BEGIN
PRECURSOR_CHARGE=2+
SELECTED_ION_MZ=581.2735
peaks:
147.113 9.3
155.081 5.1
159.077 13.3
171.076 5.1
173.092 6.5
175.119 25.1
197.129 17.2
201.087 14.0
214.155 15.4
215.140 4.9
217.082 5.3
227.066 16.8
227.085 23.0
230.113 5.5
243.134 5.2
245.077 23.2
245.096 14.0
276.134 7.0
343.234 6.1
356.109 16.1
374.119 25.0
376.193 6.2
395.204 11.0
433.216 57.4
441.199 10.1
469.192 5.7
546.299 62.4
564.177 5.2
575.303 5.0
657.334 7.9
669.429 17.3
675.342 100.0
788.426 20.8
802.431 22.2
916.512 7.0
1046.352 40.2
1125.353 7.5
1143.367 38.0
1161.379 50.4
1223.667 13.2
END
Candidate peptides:
1) EDEIELGSNR: 0.99
Modifications: none; Calculated monoisotopic mass: 1160.5309 Da; Precursor error: +1.3 ppm; Matched intensity: 51%; Backbone bonds with an ion: 7 of 9; Protein: von Willebrand factor A domain-containing protein 5B1 (Vwa5b1, A9Z1V5); Species: Mus musculus; Residues whose order the peaks leave open: E1-D2, S8-N9
Peaks accounted for: 175.119 [y1], 215.140 [EI-28 internal], 217.082 [a2], 227.066 [b2-18], 243.134 [EI internal], 245.077 [b2], 356.109 [b3-18], 374.119 [b3], 376.193 [y3], 433.216 [y4], 469.192 [b4-18], 546.299 [y5], 657.334 [y6-18], 675.342 [y6], 788.426 [y7]

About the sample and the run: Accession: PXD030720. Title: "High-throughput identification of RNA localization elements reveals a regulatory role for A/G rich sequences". Species sampled: Mus musculus. Experimental condition: material: RNA pull-down eluate from differentiated neuronal cell lysate; extract: desthiobiotinylated RNA affinity purification. Digest: trypsin. MS used: Q Exactive HF. Fragment peaks have been charge-reduced to 1+ wherever their charge could be determined.